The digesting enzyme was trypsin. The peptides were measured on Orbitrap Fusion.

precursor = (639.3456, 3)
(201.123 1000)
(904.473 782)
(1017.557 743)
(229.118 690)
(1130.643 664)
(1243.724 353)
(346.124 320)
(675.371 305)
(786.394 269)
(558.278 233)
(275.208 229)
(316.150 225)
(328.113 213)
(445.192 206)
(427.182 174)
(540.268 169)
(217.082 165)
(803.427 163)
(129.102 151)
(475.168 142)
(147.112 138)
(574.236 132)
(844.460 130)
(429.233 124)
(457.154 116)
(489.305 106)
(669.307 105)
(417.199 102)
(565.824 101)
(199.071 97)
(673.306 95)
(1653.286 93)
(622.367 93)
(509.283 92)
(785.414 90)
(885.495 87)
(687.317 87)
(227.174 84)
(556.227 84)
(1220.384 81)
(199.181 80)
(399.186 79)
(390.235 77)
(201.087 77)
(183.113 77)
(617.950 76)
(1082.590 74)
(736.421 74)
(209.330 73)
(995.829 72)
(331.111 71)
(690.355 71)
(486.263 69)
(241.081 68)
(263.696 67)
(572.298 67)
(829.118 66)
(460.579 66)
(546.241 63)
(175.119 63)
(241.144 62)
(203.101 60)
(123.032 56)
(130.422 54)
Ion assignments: y1 = 147.112, y2 = 275.208, y3 = 390.235, y4 = 489.305, y6 = 675.371, y7 = 803.427, y8 = 904.473, y9 = 1017.557, y9^2+ = 509.283, y10 = 1130.643, y10^2+ = 565.824, y11 = 1243.724, y11^2+ = 622.367, y13^2+ = 736.421, y15^2+ = 844.460, b2 = 229.118, b4 = 445.192, b5 = 574.236, b6 = 673.306, b7 = 786.394, y1-H2O = 129.102, y7-H2O = 785.414, b4-H2O = 427.182, b5-H2O = 556.227, a2 = 201.123, a4 = 417.199, a5 = 546.241, int. ES-H2O = 199.071, int. II-CO = 199.181, int. ES = 217.082, int. II = 227.174, int. SEV = 316.150, int. EES-H2O = 328.113, int. EES = 346.124, int. SEVI = 429.233, int. EESE = 475.168
Proposed peptide: VEESEVIIITQGEVDKK
Reliability: almost certain
PTMs: none
Chemical formula: C83H142N20O31
Bond coverage: 13 of 16
Observed mass: 1915.015 Da
Order taken from the database: V1-E2, E3-S4, G12-E13